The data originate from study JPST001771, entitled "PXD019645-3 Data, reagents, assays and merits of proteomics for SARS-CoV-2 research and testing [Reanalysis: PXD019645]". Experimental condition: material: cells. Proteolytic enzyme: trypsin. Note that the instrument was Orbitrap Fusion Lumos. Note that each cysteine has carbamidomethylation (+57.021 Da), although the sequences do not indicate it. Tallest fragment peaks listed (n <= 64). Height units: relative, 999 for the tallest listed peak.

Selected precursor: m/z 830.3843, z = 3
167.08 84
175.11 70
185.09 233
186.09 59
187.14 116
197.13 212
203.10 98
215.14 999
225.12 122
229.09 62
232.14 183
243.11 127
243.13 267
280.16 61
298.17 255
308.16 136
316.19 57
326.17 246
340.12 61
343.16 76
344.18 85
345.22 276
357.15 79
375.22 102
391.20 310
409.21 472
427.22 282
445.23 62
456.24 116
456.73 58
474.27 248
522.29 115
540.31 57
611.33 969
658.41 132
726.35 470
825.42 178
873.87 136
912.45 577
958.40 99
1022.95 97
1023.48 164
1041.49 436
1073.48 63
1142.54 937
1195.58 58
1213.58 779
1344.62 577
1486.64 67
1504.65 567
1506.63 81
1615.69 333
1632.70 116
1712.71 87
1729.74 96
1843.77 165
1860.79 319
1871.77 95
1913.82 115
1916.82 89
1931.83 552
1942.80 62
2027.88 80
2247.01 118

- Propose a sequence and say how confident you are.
  1. EITTLANNQCMATESVDHELGR	0.99

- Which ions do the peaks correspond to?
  {"232.14": "y2", "345.22": "y3", "474.27": "y4", "611.33": "y5", "726.35": "y6", "825.42": "y7", "912.45": "y8", "456.73": "y8²⁺", "1041.49": "y9", "1142.54": "y10", "1213.58": "y11", "1344.62": "y12", "1504.65": "y13", "1632.70": "y14", "873.87": "y15²⁺", "1860.79": "y16", "1931.83": "y17", "1022.95": "y18²⁺", "1073.48": "y19²⁺", "2247.01": "y20", "243.13": "b2", "344.18": "b3", "445.23": "b4", "1023.48": "y9-H2O", "1486.64": "y13-H2O", "1615.69": "y14-NH3", "1843.77": "y16-NH3", "1913.82": "y17-H2O", "2027.88": "y18-NH3", "225.12": "b2-H2O", "326.17": "b3-H2O", "427.22": "b4-H2O", "540.31": "b5-H2O", "215.14": "a2", "316.19": "a3", "175.11": "int. TT-CO", "185.09": "int. TT-H2O", "186.09": "int. AN", "203.10": "int. TT", "229.09": "int. NN", "243.11": "int. NQ", "357.15": "int. NNQ"}

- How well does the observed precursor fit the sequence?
  Theoretical m/z 830.3847; mass error -0.5 ppm.

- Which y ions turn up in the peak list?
  y2, y3, y4, y5, y6, y7, y8, y9, y10, y11, y12, y13, y14, y15, y16, y17, y18, y19 and y20.